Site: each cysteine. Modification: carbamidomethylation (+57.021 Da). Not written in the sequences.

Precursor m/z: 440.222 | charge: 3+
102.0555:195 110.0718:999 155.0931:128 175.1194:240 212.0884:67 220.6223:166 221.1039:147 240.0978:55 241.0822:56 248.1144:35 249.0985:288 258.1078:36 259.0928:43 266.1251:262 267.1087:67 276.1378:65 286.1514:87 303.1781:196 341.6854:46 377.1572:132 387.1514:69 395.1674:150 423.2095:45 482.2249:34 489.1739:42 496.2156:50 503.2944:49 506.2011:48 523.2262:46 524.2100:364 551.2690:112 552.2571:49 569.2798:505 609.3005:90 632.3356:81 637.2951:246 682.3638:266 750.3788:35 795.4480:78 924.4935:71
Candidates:
1. HQQ[Deamidated]ELLEHQR (confidence 0.90)
2. HQ[Deamidated]QELLEHQR (confidence 0.05)
Calculated mass: 1317.6426 Da
Matched intensity: 89%
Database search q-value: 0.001
Protein match: Histone deacetylase 4 (HDAC4, P56524)
Residues: 123-132
Species: Homo sapiens
Residues whose order the peaks leave open: H1-Q2
Ions assigned under the best match: imm. E 102.0555, imm. H 110.0718, y1 175.1194, y3^2 220.6223, int(Q[Deamidated]E-H2O) 241.0822, b2-H2O 248.1144, b2-NH3 249.0985, int(QQ[Deamidated]) 258.1078, int(Q[Deamidated]E) 259.0928, b2 266.1251, int(EH) 267.1087, y4-H2O^2 276.1378, y2-NH3 286.1514, y2 303.1781, y5^2 341.6854, b3-H2O 377.1572, int(QQ[Deamidated]E) 387.1514, b3 395.1674, y3-NH3 423.2095, a4 496.2156, b4-H2O 506.2011, b4 524.2100, y4-H2O 551.2690, y4-NH3 552.2571, y4 569.2798, a5 609.3005, b5 637.2951, y5 682.3638, b6 750.3788, y6 795.4480, y7 924.4935

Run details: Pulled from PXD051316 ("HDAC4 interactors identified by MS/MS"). Organism: Homo sapiens. Lysates of SK-LMS-1 cells expressing HDAC4-GFP pulled down with GFP-Trap magnetic agarose, eluted in Laemmli buffer, SDS-PAGE, in-gel trypsin digestion, nano UHPLC-MS/MS Top20 DDA, MaxQuant search. Sample conditions: strain: SK-LMS-1; material: cell lysate; genotype: HDAC4-GFP expression; treatment: HDAC4-GFP pull-down (GFP-Trap beads); extract: immunoprecipitate, in-gel trypsin digest; method: nano LC-MS/MS, Top20 data-dependent acquisition. Digestion enzyme: trypsin. The peptide ions were fragmented by HCD.